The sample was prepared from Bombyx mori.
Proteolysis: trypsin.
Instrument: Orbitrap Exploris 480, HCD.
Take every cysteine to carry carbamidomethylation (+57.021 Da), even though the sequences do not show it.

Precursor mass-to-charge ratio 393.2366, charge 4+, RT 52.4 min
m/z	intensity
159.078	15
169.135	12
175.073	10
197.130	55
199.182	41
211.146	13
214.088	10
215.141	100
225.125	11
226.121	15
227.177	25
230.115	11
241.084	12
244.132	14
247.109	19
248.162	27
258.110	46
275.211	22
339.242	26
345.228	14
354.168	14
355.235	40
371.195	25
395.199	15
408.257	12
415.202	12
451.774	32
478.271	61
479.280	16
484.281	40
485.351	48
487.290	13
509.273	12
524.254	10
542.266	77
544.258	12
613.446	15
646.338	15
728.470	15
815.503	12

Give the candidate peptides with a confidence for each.
  LLQELASSDKPLKK [very strong]

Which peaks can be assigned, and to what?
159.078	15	n/a
169.135	12	n/a
175.073	10	n/a
197.130	55	n/a
199.182	41	a2
211.146	13	n/a
214.088	10	n/a
215.141	100	n/a
225.125	11	n/a
226.121	15	n/a
227.177	25	b2
230.115	11	n/a
241.084	12	n/a
244.132	14	n/a
247.109	19	n/a
248.162	27	n/a
258.110	46	n/a
275.211	22	y2
339.242	26	KPL internal
345.228	14	n/a
354.168	14	n/a
355.235	40	b3
371.195	25	LQE internal
395.199	15	n/a
408.257	12	y7++
415.202	12	n/a
451.774	32	y8++
478.271	61	n/a
479.280	16	n/a
484.281	40	b4
485.351	48	y4
487.290	13	y9++
509.273	12	n/a
524.254	10	n/a
542.266	77	n/a
544.258	12	n/a
613.446	15	y5
646.338	15	n/a
728.470	15	y6
815.503	12	y7

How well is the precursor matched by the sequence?
The m/z calculates to 393.2357, so the error is +2.2 ppm.

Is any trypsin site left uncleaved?
The chain stayed uncut after K13, which makes 1.

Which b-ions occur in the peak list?
b2, b3 and b4.